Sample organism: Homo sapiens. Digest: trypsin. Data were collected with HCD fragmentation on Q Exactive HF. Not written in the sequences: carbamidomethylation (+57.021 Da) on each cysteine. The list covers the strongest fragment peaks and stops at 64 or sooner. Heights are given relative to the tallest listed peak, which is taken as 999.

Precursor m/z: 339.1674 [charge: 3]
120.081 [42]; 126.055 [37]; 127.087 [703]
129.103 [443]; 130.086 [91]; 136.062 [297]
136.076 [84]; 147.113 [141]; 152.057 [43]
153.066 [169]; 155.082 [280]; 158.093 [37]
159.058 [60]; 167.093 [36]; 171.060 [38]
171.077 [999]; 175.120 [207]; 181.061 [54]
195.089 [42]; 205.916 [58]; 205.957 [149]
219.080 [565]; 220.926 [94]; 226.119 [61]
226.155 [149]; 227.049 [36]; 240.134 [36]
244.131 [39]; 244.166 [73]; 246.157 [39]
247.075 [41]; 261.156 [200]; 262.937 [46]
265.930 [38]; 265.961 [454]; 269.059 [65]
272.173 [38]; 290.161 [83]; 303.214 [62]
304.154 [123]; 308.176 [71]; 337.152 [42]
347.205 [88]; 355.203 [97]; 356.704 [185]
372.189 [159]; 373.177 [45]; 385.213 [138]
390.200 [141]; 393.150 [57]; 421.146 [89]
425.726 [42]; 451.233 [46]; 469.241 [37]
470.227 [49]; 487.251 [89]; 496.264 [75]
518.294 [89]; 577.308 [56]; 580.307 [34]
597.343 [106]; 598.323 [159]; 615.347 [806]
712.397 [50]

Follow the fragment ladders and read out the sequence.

Precursor m/z 339.1674 at 3+ works out to 1014.480 Da neutral mass.

For the y series, read from the C-terminus and start from water plus a proton (19.018):
y1 147.113: +128.095 = K
y2 261.156: +114.043 = N
y3 390.200: +129.044 = E
y4 518.294: +128.094 = K
y5 615.347: +97.053 = P
y6 712.397: +97.050 = P
Step from the final y ion to the whole peptide (MH+): 303.09 = a gap that this step does not resolve

Combined: (303.09 Da)PPKENK. These steps give only the mass of each gap.

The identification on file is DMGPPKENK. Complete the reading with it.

The gap of 303.09 is DMG, calculated 303.089.
Whole peptide: calculated 1014.480 Da, measured 1014.480.

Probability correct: 99%
Annotation: {"y1 +K": 147.113, "y2 +N": 261.156, "y3 +E": 390.200, "y4 +K": 518.294, "y5 +P": 615.347, "y5++": 308.176, "y6 +P": 712.397, "y6++": 356.704, "y7++ +G": 385.213, "b2 +DM": 247.075, "y1-H2O": 129.103, "y1-NH3": 130.086, "y2-NH3": 244.131, "y3-H2O": 372.189, "y3-NH3": 373.177, "y5-NH3": 598.323, "a2": 219.080, "PKEN internal": 469.241}